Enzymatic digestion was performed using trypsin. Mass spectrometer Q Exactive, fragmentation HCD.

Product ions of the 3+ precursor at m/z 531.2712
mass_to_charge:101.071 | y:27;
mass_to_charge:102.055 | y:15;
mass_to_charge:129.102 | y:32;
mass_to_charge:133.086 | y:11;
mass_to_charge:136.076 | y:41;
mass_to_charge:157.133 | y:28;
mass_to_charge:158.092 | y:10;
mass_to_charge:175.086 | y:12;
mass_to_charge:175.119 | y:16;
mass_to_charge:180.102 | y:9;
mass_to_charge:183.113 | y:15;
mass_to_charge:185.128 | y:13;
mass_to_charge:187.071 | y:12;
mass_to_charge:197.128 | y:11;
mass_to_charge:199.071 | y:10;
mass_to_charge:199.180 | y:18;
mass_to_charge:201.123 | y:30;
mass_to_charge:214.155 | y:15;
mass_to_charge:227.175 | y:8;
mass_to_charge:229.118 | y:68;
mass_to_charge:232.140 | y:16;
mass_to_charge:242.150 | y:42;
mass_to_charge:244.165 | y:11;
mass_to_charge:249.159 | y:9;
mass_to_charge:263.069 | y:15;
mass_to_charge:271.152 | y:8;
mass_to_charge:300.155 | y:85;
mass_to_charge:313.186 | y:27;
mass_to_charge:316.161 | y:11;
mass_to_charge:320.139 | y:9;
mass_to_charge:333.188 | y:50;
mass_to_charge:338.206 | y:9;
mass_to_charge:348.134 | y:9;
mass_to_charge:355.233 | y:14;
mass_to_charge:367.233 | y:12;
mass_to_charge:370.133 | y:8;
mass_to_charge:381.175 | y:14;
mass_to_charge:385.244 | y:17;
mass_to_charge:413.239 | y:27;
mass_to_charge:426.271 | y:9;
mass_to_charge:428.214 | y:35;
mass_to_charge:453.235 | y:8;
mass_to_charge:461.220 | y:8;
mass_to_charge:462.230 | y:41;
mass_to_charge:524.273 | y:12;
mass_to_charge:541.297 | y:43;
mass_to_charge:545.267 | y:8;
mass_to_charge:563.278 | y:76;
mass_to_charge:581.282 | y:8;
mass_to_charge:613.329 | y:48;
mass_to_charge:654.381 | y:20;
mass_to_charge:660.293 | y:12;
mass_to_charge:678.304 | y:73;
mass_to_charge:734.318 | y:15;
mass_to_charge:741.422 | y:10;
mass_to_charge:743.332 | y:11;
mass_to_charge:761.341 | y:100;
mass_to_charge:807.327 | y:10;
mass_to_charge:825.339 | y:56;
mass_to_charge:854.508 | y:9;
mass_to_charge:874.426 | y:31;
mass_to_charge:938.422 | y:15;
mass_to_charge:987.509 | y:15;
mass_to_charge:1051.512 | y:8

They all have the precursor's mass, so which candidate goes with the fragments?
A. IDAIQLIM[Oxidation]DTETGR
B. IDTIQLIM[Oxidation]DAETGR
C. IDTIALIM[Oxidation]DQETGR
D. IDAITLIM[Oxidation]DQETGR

The answer is IDAIQLIM[Oxidation]DTETGR, option A. In terms of matched b and y ions, the counts are 14 for A, 5 for B, 5 for C and 7 for D.

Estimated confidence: almost certain, 99%
Peak identities: 101.07 -> immonium Q, 102.06 -> immonium E, 157.13 -> int AI-CO, 158.09 -> y(1)-NH3+, 175.12 -> y(1)+, 185.13 -> int AI, 187.07 -> int DA, 199.18 -> int LI-CO, 201.12 -> a(2)+, 214.16 -> int IQ-CO, 227.18 -> int LI, 229.12 -> b(2)+, 232.14 -> y(2)+, 242.15 -> int IQ, 263.07 -> int M[Oxidation]D, 300.16 -> b(3)+, 313.19 -> int AIQ, 316.16 -> y(3)-NH3+, 333.19 -> y(3)+, 355.23 -> int IQL, 385.24 -> a(4)+, 413.24 -> b(4)+, 426.27 -> int AIQL, 428.21 -> int DAIQ, 462.23 -> y(4)+, 524.27 -> b(5)-NH3+, 541.30 -> b(5)+, 545.27 -> y(5)-H2O+, 563.28 -> y(5)+, 581.28 -> y(10)-H2O++, 654.38 -> b(6)+, 660.29 -> y(6)-H2O+, 678.30 -> y(6)+, 761.34 -> y(7)-CH4SO+, 807.33 -> y(7)-H2O+, 825.34 -> y(7)+, 874.43 -> y(8)-CH4SO+, 938.42 -> y(8)+, 987.51 -> y(9)-CH4SO+, 1051.51 -> y(9)+